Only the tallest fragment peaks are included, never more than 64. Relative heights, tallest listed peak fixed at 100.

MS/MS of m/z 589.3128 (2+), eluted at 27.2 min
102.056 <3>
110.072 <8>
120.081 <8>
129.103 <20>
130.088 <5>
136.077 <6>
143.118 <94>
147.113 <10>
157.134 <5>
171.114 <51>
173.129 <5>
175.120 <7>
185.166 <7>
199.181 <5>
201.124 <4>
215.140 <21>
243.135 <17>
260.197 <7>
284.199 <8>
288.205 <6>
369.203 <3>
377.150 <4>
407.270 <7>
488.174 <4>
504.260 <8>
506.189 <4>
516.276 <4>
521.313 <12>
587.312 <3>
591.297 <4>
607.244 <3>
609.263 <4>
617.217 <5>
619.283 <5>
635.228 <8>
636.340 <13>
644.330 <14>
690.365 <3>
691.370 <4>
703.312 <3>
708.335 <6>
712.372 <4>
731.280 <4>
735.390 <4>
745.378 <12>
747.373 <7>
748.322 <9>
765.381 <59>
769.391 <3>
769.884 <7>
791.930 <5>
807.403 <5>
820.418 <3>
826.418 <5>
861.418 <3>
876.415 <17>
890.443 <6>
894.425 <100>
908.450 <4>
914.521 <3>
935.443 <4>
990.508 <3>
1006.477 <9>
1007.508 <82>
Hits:
#1 AVIEEDNFLK (confidence 50%)
#2 AVIEEDNFIK (confidence 50%)
Leucine and isoleucine cannot be told apart here.
Matched peaks (first sequence):
102.056	imm. E
120.081	imm. F
129.103	y1-H2O
130.088	y1-NH3
143.118	a2
147.113	y1
171.114	b2
215.140	int. IE-CO
243.135	int. IE
260.197	y2
284.199	b3
377.150	int. DNF
407.270	y3
504.260	y8^2
506.189	int. EDNF
521.313	y4
636.340	y5
747.373	y6-H2O
765.381	y6
876.415	y7-H2O
894.425	y7
1007.508	y8
Probable co-eluting peptide: GVDAHEVVTLTGAFHGR (3+), giving y1 175.120, y3 369.203, y5 587.312, b6 609.263, y6 644.330, b7 708.335, y7 745.378, b8 807.403, b9 908.450

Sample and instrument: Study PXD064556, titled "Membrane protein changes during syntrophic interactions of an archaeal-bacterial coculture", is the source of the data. Organisms in this study: Nitratidesulfovibrio vulgaris str. Hildenborough and Methanococcus maripaludis S2. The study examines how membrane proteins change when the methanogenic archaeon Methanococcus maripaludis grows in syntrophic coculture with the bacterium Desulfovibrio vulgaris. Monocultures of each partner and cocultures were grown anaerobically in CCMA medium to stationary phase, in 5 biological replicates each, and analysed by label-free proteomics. Experimental condition: material: whole cells; medium: CCMA medium, anaerobic, 37 °C; time: stationary phase. The protein sample was treated with trypsin for digestion. Instrument: Orbitrap Exploris 480; fragmentation: HCD.